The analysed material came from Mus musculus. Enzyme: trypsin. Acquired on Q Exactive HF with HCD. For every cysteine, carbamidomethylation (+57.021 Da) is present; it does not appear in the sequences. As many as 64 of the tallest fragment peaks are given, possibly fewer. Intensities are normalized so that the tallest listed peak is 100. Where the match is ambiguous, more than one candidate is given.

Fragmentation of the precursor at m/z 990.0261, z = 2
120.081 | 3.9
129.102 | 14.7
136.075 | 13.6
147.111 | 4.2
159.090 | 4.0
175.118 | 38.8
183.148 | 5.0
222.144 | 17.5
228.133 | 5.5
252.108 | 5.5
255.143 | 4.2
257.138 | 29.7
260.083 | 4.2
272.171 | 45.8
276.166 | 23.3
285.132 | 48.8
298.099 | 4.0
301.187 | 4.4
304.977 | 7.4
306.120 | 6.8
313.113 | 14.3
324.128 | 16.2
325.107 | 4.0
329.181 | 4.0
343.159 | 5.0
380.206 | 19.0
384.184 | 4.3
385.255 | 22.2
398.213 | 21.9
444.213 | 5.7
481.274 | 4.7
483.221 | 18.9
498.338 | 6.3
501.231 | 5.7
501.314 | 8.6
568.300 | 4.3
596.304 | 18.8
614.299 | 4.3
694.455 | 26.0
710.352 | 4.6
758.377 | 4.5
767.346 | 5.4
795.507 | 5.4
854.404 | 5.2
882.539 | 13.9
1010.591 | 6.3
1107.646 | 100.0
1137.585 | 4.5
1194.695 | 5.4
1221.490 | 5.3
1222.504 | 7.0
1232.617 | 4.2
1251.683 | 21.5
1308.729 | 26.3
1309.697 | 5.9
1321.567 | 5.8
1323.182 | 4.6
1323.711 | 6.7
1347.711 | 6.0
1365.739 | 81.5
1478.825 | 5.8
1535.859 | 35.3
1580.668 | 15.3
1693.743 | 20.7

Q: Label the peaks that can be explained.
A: y_1 (175.118), y_2 (272.171), y_3 (385.255), y_4 (498.338), y_6 (694.455), y_7 (795.507), y_8 (882.539), y_10 (1010.591), y_11 (1107.646), y_12 (1194.695), y_13 (1251.683), y_14 (1308.729), y_15 (1365.739), y_16 (1478.825), y_17 (1535.859), b_5 (444.213), b_6 (501.231), y_2-NH3 (255.143), b_4-H2O (313.113), b_6-H2O (483.221), b_7-H2O (596.304), b_9-H2O (710.352), b_11-H2O (854.404), int GLG (228.133), int GTGL (329.181)

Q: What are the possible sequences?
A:
  DGTGLGLGGGSPGASTPVLLPR | 0.99

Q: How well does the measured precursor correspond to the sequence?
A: Compared with the calculated m/z (990.0315), the error amounts to -5.4 ppm.